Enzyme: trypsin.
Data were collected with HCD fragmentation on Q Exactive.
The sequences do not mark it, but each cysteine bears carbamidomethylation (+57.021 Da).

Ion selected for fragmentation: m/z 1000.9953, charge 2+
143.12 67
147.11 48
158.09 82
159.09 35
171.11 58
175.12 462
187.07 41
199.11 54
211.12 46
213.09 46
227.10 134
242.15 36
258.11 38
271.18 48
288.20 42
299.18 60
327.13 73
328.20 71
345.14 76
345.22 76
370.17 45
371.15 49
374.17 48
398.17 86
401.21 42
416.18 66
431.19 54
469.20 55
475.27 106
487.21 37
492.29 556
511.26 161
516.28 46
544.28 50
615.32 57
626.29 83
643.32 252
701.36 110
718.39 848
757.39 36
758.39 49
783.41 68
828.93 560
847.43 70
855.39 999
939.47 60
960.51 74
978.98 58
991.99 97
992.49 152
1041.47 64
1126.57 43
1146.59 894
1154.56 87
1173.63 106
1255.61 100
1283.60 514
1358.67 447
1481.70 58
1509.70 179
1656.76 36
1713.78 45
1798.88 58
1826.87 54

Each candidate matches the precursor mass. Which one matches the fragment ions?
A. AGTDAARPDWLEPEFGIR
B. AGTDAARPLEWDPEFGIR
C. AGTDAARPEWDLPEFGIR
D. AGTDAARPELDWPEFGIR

AGTDAARPDWLEPEFGIR, listed as A.

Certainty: 99%
Ions assigned: 855.39 b9+; 1146.59 y9+; 718.39 y6+; 828.93 y14++; 492.29 y4+; 1283.60 b12+; 175.12 y1+; 1358.67 y11+; 643.32 b7+; 1509.70 b14+; 992.49 p-NH3++; 227.10 int(EP); 701.36 y6-NH3+; 475.27 y4-NH3+; 1255.61 a12+; 991.99 p-H2O++; 1154.56 b11+; 398.17 b5-H2O+; 626.29 b7-NH3+; 158.09 y1-NH3+; 345.14 b4+; 345.22 y3+; 960.51 y8+; 327.13 b4-H2O+; 328.20 y3-NH3+; 847.43 y7+; 143.12 int(GI-CO); 416.18 b5+; 1041.47 b10+; 299.18 int(AAR); 1798.88 a17+; 1481.70 a14+; 171.11 int(GI); 615.32 a7+; 469.20 b6-H2O+; 431.19 int(PEFG); 1826.87 b17+; 199.11 int(EP-CO); 544.28 int(PEFGI); 374.17 int(PEF); 271.18 y2-NH3+; 213.09 int(PD); 1713.78 b16+; 1126.57 a11+; 288.20 y2+; 187.07 int(DA); 258.11 int(DAA); 487.21 b6+; 1656.76 b15+; 159.09 immonium W